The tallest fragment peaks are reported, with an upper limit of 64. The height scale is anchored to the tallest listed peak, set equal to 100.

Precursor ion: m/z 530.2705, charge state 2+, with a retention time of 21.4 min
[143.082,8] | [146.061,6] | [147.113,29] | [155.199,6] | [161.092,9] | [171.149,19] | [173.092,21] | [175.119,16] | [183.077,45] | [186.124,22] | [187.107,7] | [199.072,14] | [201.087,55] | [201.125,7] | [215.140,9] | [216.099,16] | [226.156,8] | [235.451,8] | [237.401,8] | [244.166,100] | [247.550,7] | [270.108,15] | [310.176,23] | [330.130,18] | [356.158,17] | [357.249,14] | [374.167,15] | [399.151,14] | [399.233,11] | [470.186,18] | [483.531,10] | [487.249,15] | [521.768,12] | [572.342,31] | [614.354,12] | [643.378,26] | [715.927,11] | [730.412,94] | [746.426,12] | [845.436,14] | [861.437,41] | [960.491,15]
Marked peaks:
* 147.113 = y1
* 244.166 = y2
* 357.249 = y3
* 572.342 = y5
* 643.378 = y6
* 730.412 = y7
* 201.087 = b2
* 330.130 = b3
* 226.156 = y2-H2O
* 183.077 = b2-H2O
* 399.151 = b4-H2O
* 470.186 = b5-H2O
* 173.092 = a2
* 216.099 = int. SQ
* 374.167 = int. SASQ
Putative IDs:
  (+42.01)-SAESASQIPK (confidence 0.99)
Molecular formula: C44H74N12O18; Mass error: +1.9 ppm; Explained intensity: 59%; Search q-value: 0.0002; Protein match: PITH domain-containing protein At3g04780 (At3g04780, Q9SQZ9); Order taken from the database: S1-A2, S6-Q7

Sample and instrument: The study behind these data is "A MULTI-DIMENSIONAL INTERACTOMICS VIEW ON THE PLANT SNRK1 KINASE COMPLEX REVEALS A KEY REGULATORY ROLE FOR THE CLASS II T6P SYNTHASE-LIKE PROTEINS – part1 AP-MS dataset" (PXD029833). organism=Arabidopsis thaliana. Digestion was done with trypsin.